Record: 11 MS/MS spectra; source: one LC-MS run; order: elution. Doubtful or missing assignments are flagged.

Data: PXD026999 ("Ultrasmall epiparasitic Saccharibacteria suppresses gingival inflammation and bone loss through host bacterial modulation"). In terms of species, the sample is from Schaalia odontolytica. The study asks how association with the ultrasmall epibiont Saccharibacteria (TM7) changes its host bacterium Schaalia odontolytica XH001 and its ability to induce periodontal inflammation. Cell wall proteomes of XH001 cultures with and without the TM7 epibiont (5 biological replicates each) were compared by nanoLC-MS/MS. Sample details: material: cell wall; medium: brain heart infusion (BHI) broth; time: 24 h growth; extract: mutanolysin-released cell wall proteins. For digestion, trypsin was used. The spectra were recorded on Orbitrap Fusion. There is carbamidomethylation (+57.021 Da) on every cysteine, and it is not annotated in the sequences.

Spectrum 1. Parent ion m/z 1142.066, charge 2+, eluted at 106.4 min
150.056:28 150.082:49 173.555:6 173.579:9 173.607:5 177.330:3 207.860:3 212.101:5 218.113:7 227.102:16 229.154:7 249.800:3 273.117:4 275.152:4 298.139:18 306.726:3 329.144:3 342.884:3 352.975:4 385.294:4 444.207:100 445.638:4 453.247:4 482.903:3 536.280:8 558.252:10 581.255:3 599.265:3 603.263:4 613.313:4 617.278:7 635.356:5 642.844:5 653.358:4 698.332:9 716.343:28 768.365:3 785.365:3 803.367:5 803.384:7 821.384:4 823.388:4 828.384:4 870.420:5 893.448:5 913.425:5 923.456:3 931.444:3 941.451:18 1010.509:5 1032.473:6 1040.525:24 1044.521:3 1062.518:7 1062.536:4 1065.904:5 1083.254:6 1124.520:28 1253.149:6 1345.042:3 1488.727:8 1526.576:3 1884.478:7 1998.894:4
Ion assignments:
y(2) 218.113
int SAN 273.117
int PEA 298.139
y(3)-H2O 329.144
y(4) 444.207
b(6) 453.247
b(7)-H2O 536.280
y(5) 558.252
b(8)-H2O 635.356
b(8) 653.358
b(11)-H2O 893.448
b(12) 1010.509
y(11) 1032.473
Best candidate: GPAGAVTVGNSVVAAGSTASANPEAQ (prob. 0.90)

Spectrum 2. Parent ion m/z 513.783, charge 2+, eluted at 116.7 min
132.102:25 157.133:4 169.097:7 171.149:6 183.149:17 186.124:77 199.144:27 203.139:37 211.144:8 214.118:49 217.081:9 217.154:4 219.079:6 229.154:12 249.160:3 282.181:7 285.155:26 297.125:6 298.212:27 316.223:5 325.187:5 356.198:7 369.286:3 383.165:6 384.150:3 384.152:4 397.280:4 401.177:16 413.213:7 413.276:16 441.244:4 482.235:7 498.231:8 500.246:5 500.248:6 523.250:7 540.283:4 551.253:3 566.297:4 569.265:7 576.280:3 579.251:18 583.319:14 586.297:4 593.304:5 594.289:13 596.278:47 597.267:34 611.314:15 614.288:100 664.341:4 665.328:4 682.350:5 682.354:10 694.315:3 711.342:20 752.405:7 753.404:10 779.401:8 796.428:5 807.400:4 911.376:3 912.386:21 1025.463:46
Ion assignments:
y(1) 132.102
int PI-CO 183.149
a(2) 186.124
y(2) 203.139
int PI 211.144
b(2) 214.118
int PIA 282.181
b(3) 285.155
y(3)-H2O 298.212
y(3) 316.223
int NPI 325.187
b(5) 413.213
y(4) 413.276
b(6)-H2O 482.235
b(6) 500.246
a(7) 586.297
b(7)-H2O 596.278
b(7)-NH3 597.267
b(7) 614.288
b(8)-NH3 694.315
b(8) 711.342
b(9)-NH3 807.400
Best candidate: NVAAGSNPIAL (prob. 0.99)

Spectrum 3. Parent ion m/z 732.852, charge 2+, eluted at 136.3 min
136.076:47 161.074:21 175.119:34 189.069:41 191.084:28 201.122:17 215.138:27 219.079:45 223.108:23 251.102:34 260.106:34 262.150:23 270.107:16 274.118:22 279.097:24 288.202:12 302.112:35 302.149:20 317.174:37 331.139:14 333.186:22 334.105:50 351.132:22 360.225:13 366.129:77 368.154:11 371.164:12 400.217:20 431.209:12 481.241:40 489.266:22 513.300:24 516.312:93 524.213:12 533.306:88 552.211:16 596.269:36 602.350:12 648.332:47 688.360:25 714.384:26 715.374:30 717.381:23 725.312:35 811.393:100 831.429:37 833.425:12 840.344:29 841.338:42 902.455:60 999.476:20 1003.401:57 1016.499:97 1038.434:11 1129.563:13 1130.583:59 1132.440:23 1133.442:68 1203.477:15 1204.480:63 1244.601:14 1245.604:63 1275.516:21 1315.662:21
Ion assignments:
a(2) 191.084
y(2)-NH3 201.122
b(2) 219.079
b(3)-CH4SO 270.107
b(3) 334.105
y(4) 360.225
y(5) 489.266
y(6) 602.350
y(7) 717.381
y(8) 831.429
y(9) 902.455
y(10)-NH3 999.476
y(10) 1016.499
y(11) 1129.563
y(12) 1244.601
y(12) M+1 1245.604
y(13) 1315.662
Best candidate: M(+15.99)ADLNANDIEAAAK isolated at M+2 (prob. 0.99)

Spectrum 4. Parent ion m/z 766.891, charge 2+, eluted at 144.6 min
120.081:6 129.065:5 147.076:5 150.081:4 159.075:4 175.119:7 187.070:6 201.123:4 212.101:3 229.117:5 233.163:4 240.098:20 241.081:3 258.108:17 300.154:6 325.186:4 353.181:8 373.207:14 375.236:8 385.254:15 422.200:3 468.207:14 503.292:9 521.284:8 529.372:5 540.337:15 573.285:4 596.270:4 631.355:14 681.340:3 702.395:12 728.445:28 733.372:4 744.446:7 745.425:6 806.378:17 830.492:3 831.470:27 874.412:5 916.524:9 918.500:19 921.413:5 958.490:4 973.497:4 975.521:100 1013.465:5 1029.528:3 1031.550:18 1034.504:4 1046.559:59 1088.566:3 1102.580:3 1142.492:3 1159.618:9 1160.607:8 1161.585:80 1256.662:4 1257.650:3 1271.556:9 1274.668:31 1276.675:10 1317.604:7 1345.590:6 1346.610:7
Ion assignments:
int AG 129.065
int DA-CO 159.075
y(1) 175.119
int DA 187.070
int SL 201.123
int LD 229.117
b(2)-H2O 240.098
b(2)-NH3 241.081
b(2) 258.108
int LDA 300.154
b(3)-H2O 353.181
y(3) 375.236
b(4)-H2O 468.207
y(4) 503.292
b(6)-H2O 596.270
y(5) 631.355
y(7) 831.470
y(8) 918.500
y(9)-NH3 958.490
y(9) 975.521
y(10)-NH3 1029.528
y(10) 1046.559
y(11) 1161.585
y(12)-H2O 1256.662
y(12)-NH3 1257.650
y(12) 1274.668
Best candidate: EQLDAGSSLQQSLR isolated at M+1 (prob. 0.99)

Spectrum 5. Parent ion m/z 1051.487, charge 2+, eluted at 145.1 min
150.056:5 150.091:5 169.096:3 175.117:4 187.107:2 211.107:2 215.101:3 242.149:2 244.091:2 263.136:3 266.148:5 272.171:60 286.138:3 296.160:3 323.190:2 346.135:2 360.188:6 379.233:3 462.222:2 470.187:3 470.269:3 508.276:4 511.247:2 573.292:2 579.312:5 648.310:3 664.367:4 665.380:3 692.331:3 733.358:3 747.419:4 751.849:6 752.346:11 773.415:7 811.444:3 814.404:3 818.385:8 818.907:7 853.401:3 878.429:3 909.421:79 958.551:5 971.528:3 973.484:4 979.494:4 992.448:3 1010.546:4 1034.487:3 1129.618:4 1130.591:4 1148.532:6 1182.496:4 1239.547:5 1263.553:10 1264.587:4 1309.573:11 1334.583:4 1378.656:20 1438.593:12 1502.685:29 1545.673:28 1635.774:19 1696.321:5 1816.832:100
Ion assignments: no assignments
Best candidate: unidentified

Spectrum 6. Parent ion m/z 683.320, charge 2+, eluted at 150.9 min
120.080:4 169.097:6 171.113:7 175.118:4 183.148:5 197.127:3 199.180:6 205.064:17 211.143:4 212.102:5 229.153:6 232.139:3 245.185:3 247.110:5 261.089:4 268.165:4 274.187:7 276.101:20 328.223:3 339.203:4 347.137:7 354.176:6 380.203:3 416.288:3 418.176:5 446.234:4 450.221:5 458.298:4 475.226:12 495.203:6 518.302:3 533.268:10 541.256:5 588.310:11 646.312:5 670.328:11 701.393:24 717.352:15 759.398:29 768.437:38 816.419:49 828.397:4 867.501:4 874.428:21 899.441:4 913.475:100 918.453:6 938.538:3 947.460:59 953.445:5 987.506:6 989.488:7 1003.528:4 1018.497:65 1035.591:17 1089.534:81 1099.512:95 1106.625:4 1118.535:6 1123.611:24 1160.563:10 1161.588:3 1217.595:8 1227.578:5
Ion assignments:
y(1) 175.118
b(2) 205.064
b(3)-CH4SO 212.102
y(2) 232.139
b(3) 276.101
b(4) 347.137
b(5)-CH4SO 354.176
b(5) 418.176
y(4) 475.226
y(5) 588.310
y(6) 701.393
y(7) 816.419
y(8) 947.460
y(9) 1018.497
y(10) 1089.534
y(11) 1160.563
y(12) 1217.595
Best candidate: M(+15.99)GAAAMDLINEGR isolated at M+1 (prob. 0.99)

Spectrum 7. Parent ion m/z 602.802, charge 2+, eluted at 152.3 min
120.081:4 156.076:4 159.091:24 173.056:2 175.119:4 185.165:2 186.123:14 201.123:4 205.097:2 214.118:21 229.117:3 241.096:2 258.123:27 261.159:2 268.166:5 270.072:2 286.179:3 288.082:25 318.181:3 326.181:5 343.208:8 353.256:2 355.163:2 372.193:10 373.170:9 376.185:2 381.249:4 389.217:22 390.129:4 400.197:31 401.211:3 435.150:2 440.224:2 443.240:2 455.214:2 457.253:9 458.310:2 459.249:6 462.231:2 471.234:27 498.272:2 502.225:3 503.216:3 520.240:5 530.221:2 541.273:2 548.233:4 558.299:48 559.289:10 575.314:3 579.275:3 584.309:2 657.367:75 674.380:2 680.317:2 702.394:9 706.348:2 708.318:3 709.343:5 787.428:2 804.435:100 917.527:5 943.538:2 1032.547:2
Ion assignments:
imm(F) 120.081
b(2) 173.056
y(1) 175.119
int VT 201.123
int DL 229.117
int LF 261.159
b(3)-H2O 270.072
b(3) 288.082
y(3)-NH3 326.181
y(3) 343.208
int DLF 376.185
y(4)-NH3 440.224
y(4) 457.253
int FVTN 462.231
a(5) 520.240
b(5)-H2O 530.221
y(5)-NH3 541.273
b(5) 548.233
y(5) 558.299
y(6) 657.367
y(7) 804.435
y(8) 917.527
y(9) 1032.547
Best candidate: GDDLFVTNPAR (prob. 0.99)

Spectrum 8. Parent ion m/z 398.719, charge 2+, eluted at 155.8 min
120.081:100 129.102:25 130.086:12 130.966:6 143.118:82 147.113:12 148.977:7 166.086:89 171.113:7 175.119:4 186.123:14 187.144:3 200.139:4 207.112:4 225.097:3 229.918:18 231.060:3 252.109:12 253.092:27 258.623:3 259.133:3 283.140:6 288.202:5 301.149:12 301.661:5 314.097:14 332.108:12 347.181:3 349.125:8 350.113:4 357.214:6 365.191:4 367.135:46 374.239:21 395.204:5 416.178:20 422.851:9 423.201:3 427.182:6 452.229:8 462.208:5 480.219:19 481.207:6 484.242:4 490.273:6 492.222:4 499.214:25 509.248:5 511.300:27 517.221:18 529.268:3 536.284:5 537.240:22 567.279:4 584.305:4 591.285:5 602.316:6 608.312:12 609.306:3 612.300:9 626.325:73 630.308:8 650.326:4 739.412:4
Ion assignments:
y(1)-H2O 129.102
y(1)-NH3 130.086
a(2) 143.118
y(1) 147.113
b(2) 171.113
y(3)-NH3 357.214
int HNI 365.191
int DHN 367.135
y(3) 374.239
a(4) 395.204
b(4) 423.201
int IDHN 480.219
a(5) 509.248
y(4) 511.300
b(5) 537.240
y(5)-H2O 608.312
y(5) 626.325
b(6) 650.326
y(6) 739.412
Best candidate: GIDHNIK (prob. 0.99)

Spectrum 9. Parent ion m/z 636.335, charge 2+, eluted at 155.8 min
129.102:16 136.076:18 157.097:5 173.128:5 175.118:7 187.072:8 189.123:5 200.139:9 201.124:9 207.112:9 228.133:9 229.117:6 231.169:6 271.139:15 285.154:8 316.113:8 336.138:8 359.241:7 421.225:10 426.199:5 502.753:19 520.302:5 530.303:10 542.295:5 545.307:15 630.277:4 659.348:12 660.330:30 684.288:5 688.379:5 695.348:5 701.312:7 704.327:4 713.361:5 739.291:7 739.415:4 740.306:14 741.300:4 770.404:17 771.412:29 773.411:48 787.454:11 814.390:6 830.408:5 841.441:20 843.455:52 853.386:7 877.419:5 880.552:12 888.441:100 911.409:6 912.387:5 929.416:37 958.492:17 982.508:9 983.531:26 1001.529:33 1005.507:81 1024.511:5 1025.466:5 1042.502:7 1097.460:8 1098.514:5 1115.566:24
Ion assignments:
a(2) 129.102
b(2) 157.097
y(1) 175.118
b(3) 271.139
y(3) 359.241
y(5) 545.307
y(6) 660.330
y(7) 773.411
y(8) 888.441
y(9) 1001.529
y(10) 1115.566
Best candidate: GVNLDLDADALR (prob. 0.99)

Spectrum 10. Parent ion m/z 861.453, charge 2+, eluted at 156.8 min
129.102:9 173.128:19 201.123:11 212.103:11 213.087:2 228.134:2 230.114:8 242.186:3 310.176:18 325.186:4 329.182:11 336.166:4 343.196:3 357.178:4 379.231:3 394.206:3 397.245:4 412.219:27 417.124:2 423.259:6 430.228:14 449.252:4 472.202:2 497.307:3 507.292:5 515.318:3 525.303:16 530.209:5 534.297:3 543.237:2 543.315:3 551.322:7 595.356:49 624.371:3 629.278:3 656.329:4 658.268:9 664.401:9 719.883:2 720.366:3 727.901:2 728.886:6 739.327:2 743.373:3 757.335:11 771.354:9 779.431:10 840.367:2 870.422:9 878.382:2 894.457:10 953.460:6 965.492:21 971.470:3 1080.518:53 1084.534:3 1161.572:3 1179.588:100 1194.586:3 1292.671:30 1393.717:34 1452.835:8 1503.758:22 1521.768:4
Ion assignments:
a(2) 173.128
b(2) 201.123
int QT-H2O 212.103
int VQ 228.134
int QT 230.114
int IK 242.186
y(2) 310.176
int QTI-H2O 325.186
b(3) 329.182
int QTI 343.196
int DLQ 357.178
b(4)-H2O 412.219
int DADD 417.124
y(3) 423.259
b(4) 430.228
int DDLQ 472.202
a(5) 515.318
b(5)-H2O 525.303
y(4)-NH3 534.297
b(5) 543.315
y(4) 551.322
b(6)-H2O 624.371
y(5) 664.401
y(6) 779.431
y(7) 894.457
y(8) 965.492
y(9) 1080.518
y(10)-H2O 1161.572
y(10) 1179.588
y(11) 1292.671
y(12) 1393.717
y(13)-H2O 1503.758
y(13) 1521.768
Best candidate: TVQTIVDADDLQIKY (prob. 0.99)

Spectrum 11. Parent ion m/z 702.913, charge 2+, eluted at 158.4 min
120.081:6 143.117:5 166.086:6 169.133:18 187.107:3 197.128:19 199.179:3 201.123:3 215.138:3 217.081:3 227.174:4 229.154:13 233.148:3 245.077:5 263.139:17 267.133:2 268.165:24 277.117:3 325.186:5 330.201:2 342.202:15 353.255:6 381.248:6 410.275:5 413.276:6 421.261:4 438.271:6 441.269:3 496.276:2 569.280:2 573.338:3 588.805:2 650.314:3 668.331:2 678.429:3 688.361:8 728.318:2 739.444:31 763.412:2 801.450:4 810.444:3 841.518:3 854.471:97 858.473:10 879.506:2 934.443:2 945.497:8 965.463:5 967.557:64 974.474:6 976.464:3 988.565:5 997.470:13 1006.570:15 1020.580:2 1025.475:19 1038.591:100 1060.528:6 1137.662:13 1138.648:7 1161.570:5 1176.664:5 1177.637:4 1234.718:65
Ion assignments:
a(2) 143.117
int PV-CO 169.133
int PV 197.128
int VT 201.123
y(2) 229.154
b(3) 268.165
y(3) 330.201
int IPVA 381.248
a(5) 410.275
b(5) 438.271
int PVAID 496.276
y(7) 739.444
y(8) 854.471
b(9) 879.506
y(9) 967.557
y(10)-H2O 1020.580
y(10) 1038.591
y(11) 1137.662
b(12) 1176.664
y(12) 1234.718
Best candidate: GIPVAIDGRPVTPL (prob. 0.99)